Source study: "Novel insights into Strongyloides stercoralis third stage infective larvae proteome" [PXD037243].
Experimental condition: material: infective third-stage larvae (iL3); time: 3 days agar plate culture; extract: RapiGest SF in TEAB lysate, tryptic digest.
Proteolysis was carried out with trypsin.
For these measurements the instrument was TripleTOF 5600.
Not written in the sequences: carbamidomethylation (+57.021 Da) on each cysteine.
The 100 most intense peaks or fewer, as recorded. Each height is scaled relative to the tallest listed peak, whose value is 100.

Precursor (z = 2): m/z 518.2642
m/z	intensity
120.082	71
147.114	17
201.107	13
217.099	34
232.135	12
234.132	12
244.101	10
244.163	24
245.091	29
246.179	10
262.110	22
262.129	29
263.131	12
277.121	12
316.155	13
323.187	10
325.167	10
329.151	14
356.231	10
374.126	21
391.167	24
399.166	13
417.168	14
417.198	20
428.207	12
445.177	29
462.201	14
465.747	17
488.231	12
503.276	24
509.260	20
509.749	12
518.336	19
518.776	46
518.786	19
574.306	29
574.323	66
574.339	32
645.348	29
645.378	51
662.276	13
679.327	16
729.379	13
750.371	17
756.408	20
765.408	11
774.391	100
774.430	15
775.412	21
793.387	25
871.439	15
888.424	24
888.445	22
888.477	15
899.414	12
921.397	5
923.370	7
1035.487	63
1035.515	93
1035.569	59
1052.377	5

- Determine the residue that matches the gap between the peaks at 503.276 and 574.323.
  The gap is 71.047, which matches alanine (A), residue mass 71.037.

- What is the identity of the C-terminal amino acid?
  K = lysine.

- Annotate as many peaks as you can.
  y1 147.114 | y2 246.179 | y4 503.276 | y5 574.323 | y6 645.348 | y6(2+) 323.187 | y7 774.391 | y8 888.445 | b3 391.167 | b4 462.201 | b6 662.276 | y3-H2O 356.231 | b2-NH3 245.091 | b4-NH3 445.177 | precursor-H2O(2+) 509.260 | precursor-NH3(2+) 509.749 | precursor 1035.515 | immonium F 120.082

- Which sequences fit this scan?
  {"FNEAAEQVK": 0.99}

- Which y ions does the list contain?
  y1, y2, y4, y5, y6, y7 and y8.